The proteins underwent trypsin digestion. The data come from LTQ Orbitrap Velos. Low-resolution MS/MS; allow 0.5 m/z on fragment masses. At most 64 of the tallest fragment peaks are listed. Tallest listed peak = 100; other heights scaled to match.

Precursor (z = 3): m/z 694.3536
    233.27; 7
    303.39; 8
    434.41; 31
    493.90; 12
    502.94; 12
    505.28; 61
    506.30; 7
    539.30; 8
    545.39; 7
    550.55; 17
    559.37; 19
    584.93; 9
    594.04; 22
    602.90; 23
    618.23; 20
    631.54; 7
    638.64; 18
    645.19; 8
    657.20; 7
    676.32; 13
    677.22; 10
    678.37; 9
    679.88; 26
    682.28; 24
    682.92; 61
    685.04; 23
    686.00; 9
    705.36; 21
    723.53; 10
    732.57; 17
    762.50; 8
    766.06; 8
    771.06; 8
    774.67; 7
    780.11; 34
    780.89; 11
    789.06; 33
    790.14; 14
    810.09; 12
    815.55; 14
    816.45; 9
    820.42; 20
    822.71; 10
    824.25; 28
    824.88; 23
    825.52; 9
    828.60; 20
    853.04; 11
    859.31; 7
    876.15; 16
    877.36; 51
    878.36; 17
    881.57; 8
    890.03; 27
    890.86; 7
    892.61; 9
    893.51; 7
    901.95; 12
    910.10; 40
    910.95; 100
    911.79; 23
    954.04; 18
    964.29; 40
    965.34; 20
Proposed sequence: QFKLESGVDLSGDSLAMQR
Conf.: 45%
Competing matches: QFKIESGVDLSGDSLAMQR [45%]
Neutral mass: 2080.039 Da
Peak annotations (first sequence): y2 at 303.39, y3 at 434.41, y4 at 505.28, y5 at 618.23, y6 at 705.36, y7 at 820.42, y8 at 877.36, y9 at 964.29, y10^2+ at 539.30, b9^2+ at 502.94, b10^2+ at 559.37, b12^2+ at 631.54, b14^2+ at 732.57, b15^2+ at 789.06, b16^2+ at 824.88, b17^2+ at 890.03, b18^2+ at 954.04, y8-H2O at 859.31, b9-H2O^2+ at 493.90, b13-H2O^2+ at 679.88, b14-H2O^2+ at 723.53, b15-H2O^2+ at 780.11, b16-H2O^2+ at 815.55, a7 at 762.50, b11^2+ or y17^3+ at 602.90, y4 iso1 at 506.30, y8 iso1 at 878.36, y9 iso1 at 965.34